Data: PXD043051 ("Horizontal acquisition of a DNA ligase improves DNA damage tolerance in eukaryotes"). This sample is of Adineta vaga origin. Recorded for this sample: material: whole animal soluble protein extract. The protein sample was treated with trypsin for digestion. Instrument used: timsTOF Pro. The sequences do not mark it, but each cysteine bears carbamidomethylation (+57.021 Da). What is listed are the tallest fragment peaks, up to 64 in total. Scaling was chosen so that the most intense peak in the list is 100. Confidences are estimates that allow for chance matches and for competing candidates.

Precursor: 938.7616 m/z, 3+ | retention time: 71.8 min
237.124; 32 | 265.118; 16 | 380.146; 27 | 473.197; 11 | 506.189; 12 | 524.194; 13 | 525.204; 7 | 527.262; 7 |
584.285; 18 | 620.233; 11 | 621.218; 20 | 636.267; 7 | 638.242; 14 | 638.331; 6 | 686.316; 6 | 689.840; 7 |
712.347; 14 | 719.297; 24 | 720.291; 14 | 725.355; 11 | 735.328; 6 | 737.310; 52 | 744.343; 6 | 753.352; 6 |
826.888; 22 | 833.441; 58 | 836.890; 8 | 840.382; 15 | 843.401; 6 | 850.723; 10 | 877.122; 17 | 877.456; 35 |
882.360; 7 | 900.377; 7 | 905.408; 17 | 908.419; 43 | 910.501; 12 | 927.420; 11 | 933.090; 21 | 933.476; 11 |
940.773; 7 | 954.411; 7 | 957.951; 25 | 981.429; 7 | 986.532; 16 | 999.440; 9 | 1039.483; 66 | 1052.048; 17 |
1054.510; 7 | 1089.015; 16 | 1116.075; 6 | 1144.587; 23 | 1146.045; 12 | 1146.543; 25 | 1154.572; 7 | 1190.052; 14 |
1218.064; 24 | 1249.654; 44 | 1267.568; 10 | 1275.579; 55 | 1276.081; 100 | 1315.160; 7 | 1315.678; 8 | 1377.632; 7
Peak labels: y5 (638.331), y6 +S (725.355), y7 +D (840.382), y9 +IT (1054.510), y12 +HAD (1377.632), y13^2+ +Q (753.352), y14^2+ +F (826.888), y15^2+ +Y (908.419), y16^2+ +V (957.951), y17^2+ +Y (1039.483), y18^2+ +V (1089.015), y19^2+ +N (1146.045), y21^2+ +GS (1218.064), y22^2+ +D (1275.579), y22^3+ (850.723), b2 +TY (265.118), b3 +D (380.146), b5 +GS (524.194), b6 +N (638.242), b7 +V (737.310), b8 +Y (900.377), b9 +V (999.440), y13-H2O^2+ (744.343), b5-H2O (506.189), b6-H2O (620.233), b6-NH3 (621.218), b7-H2O (719.297), b7-NH3 (720.291), b8-H2O (882.360), b9-H2O (981.429), a2 (237.124), parent-NH3^3+ (933.090), y19^2+ M+1 (1146.543), y22^2+ M+1 (1276.081)
Best candidate: TYDGSNVYVYFQHADITDSYSNVR
P(correct): 0.99
Modifications: none; Theoretical neutral mass: 2813.2569 Da; Matched intensity: 64%; Bond coverage: 14 of 23; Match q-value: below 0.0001